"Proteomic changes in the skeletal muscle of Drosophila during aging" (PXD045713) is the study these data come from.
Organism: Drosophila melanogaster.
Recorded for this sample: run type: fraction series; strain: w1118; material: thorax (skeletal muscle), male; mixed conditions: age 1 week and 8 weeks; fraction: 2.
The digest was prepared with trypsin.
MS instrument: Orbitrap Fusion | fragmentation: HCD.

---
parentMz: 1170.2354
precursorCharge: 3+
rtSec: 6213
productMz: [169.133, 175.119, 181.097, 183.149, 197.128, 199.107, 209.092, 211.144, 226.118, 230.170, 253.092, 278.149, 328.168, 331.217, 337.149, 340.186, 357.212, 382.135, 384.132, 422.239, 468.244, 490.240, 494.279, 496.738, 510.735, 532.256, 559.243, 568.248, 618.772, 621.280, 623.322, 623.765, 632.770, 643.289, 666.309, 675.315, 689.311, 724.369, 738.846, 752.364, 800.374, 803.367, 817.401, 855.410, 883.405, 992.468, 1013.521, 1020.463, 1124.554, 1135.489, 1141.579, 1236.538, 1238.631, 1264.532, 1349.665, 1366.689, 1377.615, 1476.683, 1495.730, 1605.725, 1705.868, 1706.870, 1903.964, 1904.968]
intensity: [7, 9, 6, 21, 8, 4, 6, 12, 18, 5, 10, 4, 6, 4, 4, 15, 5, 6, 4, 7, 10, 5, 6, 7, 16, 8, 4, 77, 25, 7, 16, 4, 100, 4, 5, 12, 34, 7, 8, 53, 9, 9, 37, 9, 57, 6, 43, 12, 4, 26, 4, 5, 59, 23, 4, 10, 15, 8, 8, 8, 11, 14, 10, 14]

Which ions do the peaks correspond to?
{"y1": 175.119, "y3": 490.240, "y4": 621.280, "y6": 817.401, "y8": 1013.521, "y9": 1141.579, "y10": 1238.631, "y11": 1366.689, "y12": 1495.730, "y14": 1705.868, "y16": 1903.964, "b1": 331.217, "b2": 494.279, "b3": 623.322, "b4": 752.364, "b5": 883.405, "b6": 1020.463, "b6++": 510.735, "b7": 1135.489, "b7++": 568.248, "b8": 1264.532, "b8++": 632.770, "b9": 1377.615, "b9++": 689.311, "b10": 1476.683, "b10++": 738.846, "b11": 1605.725, "b11++": 803.367, "y6-NH3": 800.374, "y9-NH3": 1124.554, "y11-NH3": 1349.665, "b7-H2O++": 559.243, "b8-H2O++": 623.765, "a4": 724.369, "a5": 855.410, "a6": 992.468, "a8": 1236.538, "internal-PV-CO": 169.133, "internal-PT-H2O": 181.097, "internal-PI-CO": 183.149, "internal-PV": 197.128, "internal-PT": 199.107, "internal-PI": 211.144, "internal-QP": 226.118, "internal-HD": 253.092, "internal-PVM": 328.168, "internal-PIE": 340.186, "internal-HDE": 382.135, "internal-MHD": 384.132, "internal-PQPV": 422.239, "internal-PIEQ": 468.244, "internal-PVMWE": 643.289, "cleaved tag": 230.170, "y14 13C": 1706.870, "y16 13C": 1904.968}

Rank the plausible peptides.
[TMT6plex]-TYEEMHDELVEPTPIEQPQPVPVMWER 0.99

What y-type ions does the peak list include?
y1, y3, y4, y6, y8, y9, y10, y11, y12, y14 and y16.

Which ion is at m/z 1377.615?
For m/z 1377.615, the assignment is b9: the first 9 residues (TYEEMHDEL), charge 1+.